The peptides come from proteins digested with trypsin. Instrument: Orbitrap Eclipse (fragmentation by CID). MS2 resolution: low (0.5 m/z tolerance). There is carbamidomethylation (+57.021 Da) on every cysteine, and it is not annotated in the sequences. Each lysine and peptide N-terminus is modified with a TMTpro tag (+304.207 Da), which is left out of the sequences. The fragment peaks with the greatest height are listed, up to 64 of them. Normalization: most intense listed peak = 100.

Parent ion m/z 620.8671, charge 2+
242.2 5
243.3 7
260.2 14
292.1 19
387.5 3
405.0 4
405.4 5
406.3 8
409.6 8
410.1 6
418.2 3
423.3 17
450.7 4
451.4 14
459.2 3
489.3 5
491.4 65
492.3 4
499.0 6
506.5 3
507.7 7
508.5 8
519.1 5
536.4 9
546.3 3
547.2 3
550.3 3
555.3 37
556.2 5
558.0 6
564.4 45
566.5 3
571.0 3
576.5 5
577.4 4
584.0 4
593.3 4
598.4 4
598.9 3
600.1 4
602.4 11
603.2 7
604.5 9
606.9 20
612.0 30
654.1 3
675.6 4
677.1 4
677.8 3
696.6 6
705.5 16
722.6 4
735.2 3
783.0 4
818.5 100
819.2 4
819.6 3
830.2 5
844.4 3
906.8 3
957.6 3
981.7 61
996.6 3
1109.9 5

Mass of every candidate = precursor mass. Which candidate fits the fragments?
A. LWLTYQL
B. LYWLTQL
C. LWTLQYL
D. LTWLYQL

The answer is D, LTWLYQL. Matched b and y ion counts: 7 for A, 4 for B, 7 for C and 10 for D.

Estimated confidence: 99%
Peak annotations: 818.5: b4; 491.4: a2; 981.7: b5; 612.0: precursor-18^2+; 423.3: y3; 705.5: b3; 260.2: y2; 536.4: y4; 406.3: y3-17; 243.3: y2-17; 722.6: y5